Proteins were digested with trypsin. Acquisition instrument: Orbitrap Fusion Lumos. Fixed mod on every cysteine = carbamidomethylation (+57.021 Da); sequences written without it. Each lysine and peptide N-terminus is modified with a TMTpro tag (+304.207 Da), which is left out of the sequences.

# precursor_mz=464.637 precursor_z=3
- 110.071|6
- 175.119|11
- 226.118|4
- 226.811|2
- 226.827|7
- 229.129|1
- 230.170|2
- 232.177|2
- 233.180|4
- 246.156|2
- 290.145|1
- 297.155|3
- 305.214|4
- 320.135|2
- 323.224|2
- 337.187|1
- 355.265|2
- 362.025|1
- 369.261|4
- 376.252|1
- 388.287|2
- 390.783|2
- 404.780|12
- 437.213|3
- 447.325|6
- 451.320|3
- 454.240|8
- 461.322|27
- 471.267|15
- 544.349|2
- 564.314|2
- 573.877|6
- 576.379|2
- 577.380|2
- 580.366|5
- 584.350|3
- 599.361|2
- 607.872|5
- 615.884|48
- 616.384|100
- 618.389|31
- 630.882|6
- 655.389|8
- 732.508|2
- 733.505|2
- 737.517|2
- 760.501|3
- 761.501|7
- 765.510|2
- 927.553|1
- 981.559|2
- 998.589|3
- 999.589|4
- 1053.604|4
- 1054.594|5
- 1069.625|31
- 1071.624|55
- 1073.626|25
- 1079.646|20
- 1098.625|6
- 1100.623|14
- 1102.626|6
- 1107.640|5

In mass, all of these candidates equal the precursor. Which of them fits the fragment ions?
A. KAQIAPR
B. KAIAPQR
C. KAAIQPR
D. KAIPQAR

D, i.e. KAIPQAR.

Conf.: 0.99
Fragment ions:
- y1+, 175.12
- y2-NH3+, 229.13
- y2+, 246.16
- intact tag, 305.21
- b1++, 369.26
- b2++, 404.78
- y4-NH3+, 454.24
- b3++, 461.32
- y4+, 471.27
- b5++, 573.88
- y5+, 584.35
- y6+, 655.39
- b1+, 737.52